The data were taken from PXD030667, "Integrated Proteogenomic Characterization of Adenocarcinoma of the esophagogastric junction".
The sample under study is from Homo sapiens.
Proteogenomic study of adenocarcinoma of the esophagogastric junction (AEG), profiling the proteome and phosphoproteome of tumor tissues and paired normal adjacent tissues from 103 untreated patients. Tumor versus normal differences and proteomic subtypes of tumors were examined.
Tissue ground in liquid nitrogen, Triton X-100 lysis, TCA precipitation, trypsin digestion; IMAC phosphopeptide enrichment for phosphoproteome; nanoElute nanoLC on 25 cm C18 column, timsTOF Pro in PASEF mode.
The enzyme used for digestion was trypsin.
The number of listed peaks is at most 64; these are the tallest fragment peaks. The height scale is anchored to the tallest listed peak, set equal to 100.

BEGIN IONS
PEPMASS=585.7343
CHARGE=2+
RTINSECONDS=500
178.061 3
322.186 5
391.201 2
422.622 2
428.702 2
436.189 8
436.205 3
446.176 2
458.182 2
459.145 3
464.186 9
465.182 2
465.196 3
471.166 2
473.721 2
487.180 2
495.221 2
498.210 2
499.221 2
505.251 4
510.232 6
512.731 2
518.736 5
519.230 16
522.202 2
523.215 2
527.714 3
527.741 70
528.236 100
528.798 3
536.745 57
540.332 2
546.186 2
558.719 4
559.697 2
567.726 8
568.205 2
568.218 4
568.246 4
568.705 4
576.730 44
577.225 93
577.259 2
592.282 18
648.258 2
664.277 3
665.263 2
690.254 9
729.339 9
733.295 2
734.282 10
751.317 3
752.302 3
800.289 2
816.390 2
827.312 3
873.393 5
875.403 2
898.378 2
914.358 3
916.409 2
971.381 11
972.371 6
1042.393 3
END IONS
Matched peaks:
y2 322.186
y5 690.254
y6 827.312
y7 914.358
y8 971.381
y9 1042.393
b6 568.246
y3-H3PO4 391.201
y3-H2O 471.166
y4-H3PO4 505.251
y5-H3PO4 592.282
y6-H3PO4 729.339
y7-H3PO4 816.390
y8-H3PO4 873.393
b5-NH3 464.186
b7-H2O 664.277
b7-NH3 665.263
b8-H3PO4 751.317
b9-H3PO4 898.378
precursor-H3PO4++ 536.745
precursor-H2O++ 576.730
precursor-NH3++ 577.225
First choice: QAGSHSNS(ph)FR (prob. 99%)
Mods: phosphorylation on S8; Mass error: -6.4 ppm; Intensity explained: 48%; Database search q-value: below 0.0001; Species: Homo sapiens; Precursor neutral mass: 1169.454 Da; Residues whose order the peaks leave open: N7-S8, F9-R10